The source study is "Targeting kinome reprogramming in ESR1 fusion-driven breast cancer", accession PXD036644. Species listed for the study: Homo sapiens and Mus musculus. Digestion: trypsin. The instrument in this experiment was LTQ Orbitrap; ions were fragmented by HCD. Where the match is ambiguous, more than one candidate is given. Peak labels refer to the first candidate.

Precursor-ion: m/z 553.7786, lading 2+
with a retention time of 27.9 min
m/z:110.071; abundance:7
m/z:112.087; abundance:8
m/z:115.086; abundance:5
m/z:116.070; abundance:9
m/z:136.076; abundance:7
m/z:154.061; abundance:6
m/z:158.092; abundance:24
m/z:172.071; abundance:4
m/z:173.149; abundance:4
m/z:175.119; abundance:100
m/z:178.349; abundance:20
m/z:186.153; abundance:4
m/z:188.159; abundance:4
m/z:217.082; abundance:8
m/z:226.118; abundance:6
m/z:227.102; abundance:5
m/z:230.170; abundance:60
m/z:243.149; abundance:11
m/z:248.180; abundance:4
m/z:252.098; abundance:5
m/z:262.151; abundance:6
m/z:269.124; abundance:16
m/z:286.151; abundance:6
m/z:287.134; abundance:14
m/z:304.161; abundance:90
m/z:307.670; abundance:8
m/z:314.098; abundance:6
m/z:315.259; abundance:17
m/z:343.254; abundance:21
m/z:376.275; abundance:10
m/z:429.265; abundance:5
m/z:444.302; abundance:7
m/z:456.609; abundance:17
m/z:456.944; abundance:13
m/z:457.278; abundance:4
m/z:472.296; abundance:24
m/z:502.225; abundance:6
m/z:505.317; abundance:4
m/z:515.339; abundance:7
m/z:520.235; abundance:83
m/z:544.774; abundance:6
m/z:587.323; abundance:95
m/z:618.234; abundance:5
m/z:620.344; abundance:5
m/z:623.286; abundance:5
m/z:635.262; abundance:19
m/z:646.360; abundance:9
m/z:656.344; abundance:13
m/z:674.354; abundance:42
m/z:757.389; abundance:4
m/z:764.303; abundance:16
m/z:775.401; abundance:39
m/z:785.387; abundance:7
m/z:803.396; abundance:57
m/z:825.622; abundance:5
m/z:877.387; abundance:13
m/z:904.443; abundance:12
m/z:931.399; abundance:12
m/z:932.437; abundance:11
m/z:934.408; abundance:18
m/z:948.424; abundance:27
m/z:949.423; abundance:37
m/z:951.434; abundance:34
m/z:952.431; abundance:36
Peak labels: 175.119 y1, 587.323 b3, 304.161 y2, 520.235 y4, 230.170 cleaved tag, 803.396 b5, 674.354 b4, 775.401 a5, 472.296 b2, 158.092 y1-NH3, 343.254 b1, 635.262 y5, 315.259 a1, 764.303 y6, 287.134 y2-NH3, 656.344 b4-H2O, 904.443 a6, 932.437 b6, 646.360 a4, 112.087 immonium R-NH3, 217.082 internal SE, 444.302 a2, 785.387 b5-H2O, 544.774 precursor-H2O^2, 502.225 y4-H2O, 286.151 y2-H2O, 618.234 y5-NH3
Proposed sequence: (tmt)-LEDSEER
P(correct): 0.99
Elemental formula: C42[13C]4H76N11[15N]O19 | Intensity explained: 67% | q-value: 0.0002